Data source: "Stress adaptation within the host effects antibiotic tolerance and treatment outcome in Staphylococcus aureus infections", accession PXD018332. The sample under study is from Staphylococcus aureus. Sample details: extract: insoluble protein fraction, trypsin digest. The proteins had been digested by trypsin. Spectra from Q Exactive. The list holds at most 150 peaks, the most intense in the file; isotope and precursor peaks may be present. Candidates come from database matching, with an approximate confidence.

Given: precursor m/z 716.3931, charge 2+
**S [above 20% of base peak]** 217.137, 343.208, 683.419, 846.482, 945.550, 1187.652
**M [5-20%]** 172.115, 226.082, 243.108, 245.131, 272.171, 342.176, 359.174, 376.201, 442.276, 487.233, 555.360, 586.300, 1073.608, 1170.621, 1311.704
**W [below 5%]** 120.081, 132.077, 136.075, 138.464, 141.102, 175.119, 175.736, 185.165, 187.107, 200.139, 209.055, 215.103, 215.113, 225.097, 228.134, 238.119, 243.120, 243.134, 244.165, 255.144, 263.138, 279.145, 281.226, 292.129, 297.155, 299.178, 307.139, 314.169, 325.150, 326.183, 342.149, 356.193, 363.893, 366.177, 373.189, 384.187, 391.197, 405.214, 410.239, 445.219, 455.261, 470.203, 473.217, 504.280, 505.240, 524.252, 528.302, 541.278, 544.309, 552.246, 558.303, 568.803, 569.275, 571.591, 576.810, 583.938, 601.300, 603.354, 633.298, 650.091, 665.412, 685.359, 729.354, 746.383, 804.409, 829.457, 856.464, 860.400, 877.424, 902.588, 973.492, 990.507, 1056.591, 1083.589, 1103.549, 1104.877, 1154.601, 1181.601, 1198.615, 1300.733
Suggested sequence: MINQVYQLVAPR - near certain
PTMs: none
Calculated monoisotopic mass: 1430.7704 Da
Mass error: +0.9 ppm
Backbone bonds with an ion: 11 of 11
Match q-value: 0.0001
Fragment matches:
136.075  imm Y
175.119  y1
200.139  int. IN-CO
215.113  int. NQ-CO
217.137  a2
228.134  int. IN
243.108  int. NQ
245.131  b2
255.144  y2-NH3
263.138  int. VY
272.171  y2
292.129  int. YQ
326.183  y3-NH3
342.149  b3-NH3
342.176  int. NQV
343.208  y3
356.193  int. INQ
359.174  b3
391.197  int. QVY
405.214  int. YQL
442.276  y4
455.261  int. INQV
470.203  b4-NH3
487.233  b4
504.280  int. VYQL
505.240  int. NQVY
555.360  y5
558.303  a5
569.275  b5-NH3
586.300  b5
683.419  y6
829.457  y7-NH3
846.482  y7
860.400  b7-NH3
877.424  b7
945.550  y8
990.507  b8
1056.591  y9-NH3
1073.608  y9
1170.621  y10-NH3
1187.652  y10
1300.733  y11